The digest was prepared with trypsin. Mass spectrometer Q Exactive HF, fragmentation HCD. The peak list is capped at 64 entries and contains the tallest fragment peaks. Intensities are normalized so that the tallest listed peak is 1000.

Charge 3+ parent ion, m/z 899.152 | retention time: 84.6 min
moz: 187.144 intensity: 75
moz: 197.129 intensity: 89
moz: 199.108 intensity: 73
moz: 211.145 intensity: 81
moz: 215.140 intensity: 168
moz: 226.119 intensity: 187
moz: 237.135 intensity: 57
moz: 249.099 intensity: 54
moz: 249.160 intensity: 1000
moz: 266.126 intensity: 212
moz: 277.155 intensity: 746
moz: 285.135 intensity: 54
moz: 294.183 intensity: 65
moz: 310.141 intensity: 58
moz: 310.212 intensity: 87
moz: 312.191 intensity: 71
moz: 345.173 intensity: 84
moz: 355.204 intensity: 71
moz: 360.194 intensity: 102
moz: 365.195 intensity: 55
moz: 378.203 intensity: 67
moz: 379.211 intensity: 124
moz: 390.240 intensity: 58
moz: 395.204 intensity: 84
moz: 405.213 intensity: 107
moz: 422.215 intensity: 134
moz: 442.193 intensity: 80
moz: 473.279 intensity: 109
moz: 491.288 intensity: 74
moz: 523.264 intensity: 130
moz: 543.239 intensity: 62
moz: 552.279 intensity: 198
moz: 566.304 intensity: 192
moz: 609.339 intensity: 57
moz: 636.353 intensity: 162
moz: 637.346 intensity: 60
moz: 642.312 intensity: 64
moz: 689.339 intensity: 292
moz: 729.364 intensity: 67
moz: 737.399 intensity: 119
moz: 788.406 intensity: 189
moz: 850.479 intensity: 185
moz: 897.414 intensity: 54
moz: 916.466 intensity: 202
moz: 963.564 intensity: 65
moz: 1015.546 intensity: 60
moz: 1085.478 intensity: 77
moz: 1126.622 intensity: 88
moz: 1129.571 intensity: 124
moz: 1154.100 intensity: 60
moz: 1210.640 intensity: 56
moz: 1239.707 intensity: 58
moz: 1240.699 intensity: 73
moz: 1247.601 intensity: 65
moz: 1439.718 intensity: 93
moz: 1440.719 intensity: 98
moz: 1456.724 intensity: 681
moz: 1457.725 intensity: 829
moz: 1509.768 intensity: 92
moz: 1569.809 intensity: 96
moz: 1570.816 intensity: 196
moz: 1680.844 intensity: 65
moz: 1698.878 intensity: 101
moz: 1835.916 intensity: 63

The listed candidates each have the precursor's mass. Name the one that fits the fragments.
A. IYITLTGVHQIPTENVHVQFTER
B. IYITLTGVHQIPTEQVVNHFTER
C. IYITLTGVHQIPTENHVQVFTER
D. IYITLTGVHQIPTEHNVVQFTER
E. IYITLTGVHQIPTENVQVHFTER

Final answer: E, IYITLTGVHQIPTENVQVHFTER.

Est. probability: 0.99
What each peak is: 249.160 -> a2, 1457.725 -> y12+i, 277.155 -> b2, 1456.724 -> y12, 689.339 -> y5, 266.126 -> int HQ, 916.466 -> y7, 552.279 -> y4, 788.406 -> y6, 215.140 -> int IT, 422.215 -> int GVHQ, 1129.571 -> y9, 379.211 -> int HQI, 473.279 -> b4-H2O, 405.213 -> y3, 360.194 -> int YIT-H2O, 1569.809 -> y13, 197.129 -> int IT-H2O, 1126.622 -> b10, 345.173 -> y5^2, 395.204 -> int TGVH, 211.145 -> int IP, 442.193 -> int PTEN, 187.144 -> int IT-CO, 491.288 -> b4, 199.108 -> int PT, 312.191 -> int IPT, 378.203 -> int YIT, 1680.844 -> y14-NH3, 294.183 -> int IPT-H2O, 390.240 -> b3, 1239.707 -> b11, 237.135 -> int VH, 365.195 -> int VHQ, 285.135 -> int HF